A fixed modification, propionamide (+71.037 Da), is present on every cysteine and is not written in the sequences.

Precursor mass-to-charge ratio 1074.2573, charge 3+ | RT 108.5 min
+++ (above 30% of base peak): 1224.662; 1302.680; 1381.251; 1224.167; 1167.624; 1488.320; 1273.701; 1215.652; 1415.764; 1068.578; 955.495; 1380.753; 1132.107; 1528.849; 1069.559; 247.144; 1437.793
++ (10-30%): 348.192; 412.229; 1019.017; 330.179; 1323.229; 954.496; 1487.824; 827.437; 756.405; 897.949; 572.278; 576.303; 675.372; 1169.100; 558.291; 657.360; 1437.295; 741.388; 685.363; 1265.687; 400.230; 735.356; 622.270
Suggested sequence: VFTLDVVLALLELPEREVDNTLSLEHQK
Confidence: firm
Other candidates: none
Mods: none; Molecular formula: C145H238N36O46; Precursor mass error: +3.4 ppm; Cleavages seen: 14 of 27; Source protein: Condensin-2 complex subunit D3 (NCAPD3, P42695); Protein's organism: Homo sapiens; Residues the ladder does not order: V1-F2, P14-D19, N20-L22, S23-E25, H26-K28
Assignments: 247.144 b2, 330.179 b3-H2O, 348.192 b3, 412.229 y3, 558.291 b5-H2O, 576.303 b5, 657.360 b6-H2O, 675.372 b6, 741.388 y6, 897.949 y15++, 954.496 y16++, 1019.017 y17++, 1068.578 precursor-NH3+++, 1069.559 y9, 1132.107 y19++, 1167.624 y20++, 1215.652 y21-NH3++, 1224.167 y21++, 1224.662 y21++ isotope, 1273.701 y22++, 1323.229 y23++, 1380.753 y24++, 1381.251 y24++ isotope, 1437.295 y25++, 1437.793 y25++ isotope, 1487.824 y26++, 1488.320 y26++ isotope, 1528.849 b27-H2O++

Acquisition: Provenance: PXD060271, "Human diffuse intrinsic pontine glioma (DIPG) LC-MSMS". Sample organism: Homo sapiens. The enzyme used for digestion was trypsin. Spectra from Q Exactive HF, fragmentation method HCD.